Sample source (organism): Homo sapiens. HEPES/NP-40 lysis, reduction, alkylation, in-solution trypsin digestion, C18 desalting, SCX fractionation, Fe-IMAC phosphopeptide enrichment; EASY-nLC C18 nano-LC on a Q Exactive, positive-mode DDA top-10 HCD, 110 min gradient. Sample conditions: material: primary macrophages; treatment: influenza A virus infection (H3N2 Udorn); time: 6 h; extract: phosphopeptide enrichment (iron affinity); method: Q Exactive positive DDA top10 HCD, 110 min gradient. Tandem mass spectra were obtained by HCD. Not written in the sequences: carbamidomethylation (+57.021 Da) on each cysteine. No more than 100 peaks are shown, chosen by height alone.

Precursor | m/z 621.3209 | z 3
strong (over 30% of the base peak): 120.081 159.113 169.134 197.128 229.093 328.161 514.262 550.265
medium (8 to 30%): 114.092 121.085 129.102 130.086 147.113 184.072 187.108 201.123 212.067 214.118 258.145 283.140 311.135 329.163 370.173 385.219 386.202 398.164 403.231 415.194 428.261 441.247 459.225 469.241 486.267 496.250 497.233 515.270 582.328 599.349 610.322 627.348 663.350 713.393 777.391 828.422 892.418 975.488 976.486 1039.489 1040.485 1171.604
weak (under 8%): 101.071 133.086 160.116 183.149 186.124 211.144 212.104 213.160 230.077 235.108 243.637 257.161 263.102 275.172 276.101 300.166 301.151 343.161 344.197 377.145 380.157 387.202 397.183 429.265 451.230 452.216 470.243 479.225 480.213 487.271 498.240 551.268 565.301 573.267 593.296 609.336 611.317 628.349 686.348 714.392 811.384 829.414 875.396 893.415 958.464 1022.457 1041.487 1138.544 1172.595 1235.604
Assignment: SVNNVLPVFDNLM[Oxidation]QQK
Match confidence: very high
Modified residues: oxidation on M13
Chemical formula: C81H132N22O26S
Error: +0.3 ppm
From protein: Cathepsin D (CTSD, P07339)
Protein positions: 207-222
Measured neutral mass: 1860.941 Da
Order not fixed by the main ion series: S1-V2, P7-V8
Marked peaks:
- 147.113: y1+ +K
- 275.172: y2+ +Q
- 403.231: y3+ +Q
- 550.265: y4+ +M[Oxidation]
- 663.350: y5+ +L
- 777.391: y6+ +N
- 892.418: y7+ +D
- 1039.489: y8+ +F
- 1235.604: y10+ +PV
- 187.108: b2+ +SV
- 301.151: b3+ +N
- 415.194: b4+ +N
- 514.262: b5+ +V
- 627.348: b6+ +L
- 129.102: y1-H2O+
- 130.086: y1-NH3+
- 257.161: y2-H2O+
- 258.145: y2-NH3+
- 385.219: y3-H2O+
- 386.202: y3-NH3+
- 713.393: y6-CH4SO+
- 828.422: y7-CH4SO+
- 875.396: y7-NH3+
- 975.488: y8-CH4SO+
- 1022.457: y8-NH3+
- 1171.604: y10-CH4SO+
- 829.414: y14-H2O++
- 283.140: b3-H2O+
- 397.183: b4-H2O+
- 398.164: b4-NH3+
- 496.250: b5-H2O+
- 497.233: b5-NH3+
- 609.336: b6-H2O+
- 610.322: b6-NH3+
- 159.113: a2+
- 486.267: a5+
- 599.349: a6+
- 169.134: int(PV-CO)
- 183.149: int(LP-CO)
- 186.124: int(VN-CO)
- 197.128: int(PV)
- 211.144: int(LP)
- 213.160: int(VL)
- 214.118: int(VN)
- 229.093: int(NN)
- 230.077: int(DN)
- 235.108: int(FD-CO)
- 263.102: int(FD)
- 276.101: int(M[Oxidation]Q)
- 328.161: int(VNN)
- 343.161: int(DNL)
- 344.197: int(PVF)
- 377.145: int(FDN)
- 441.247: int(NNVL)
- 459.225: int(PVFD)
- 573.267: int(PVFDN)
- 686.348: int(PVFDNL)
- 101.071: imm Q
- 120.081: imm F
- 121.085: imm F M+1
- 160.116: a2+ M+1
- 329.163: int(VNN) M+1
- 387.202: y3-NH3+ M+1
- 487.271: a5+ M+1
- 498.240: b5-NH3+ M+1
- 515.270: b5+ M+1
- 551.268: y4+ M+1
- 628.349: b6+ M+1
- 714.392: y6-CH4SO+ M+1
- 893.415: y7+ M+1
- 976.486: y8-CH4SO+ M+1
- 1040.485: y8+ M+1
- 1041.487: y8+ M+2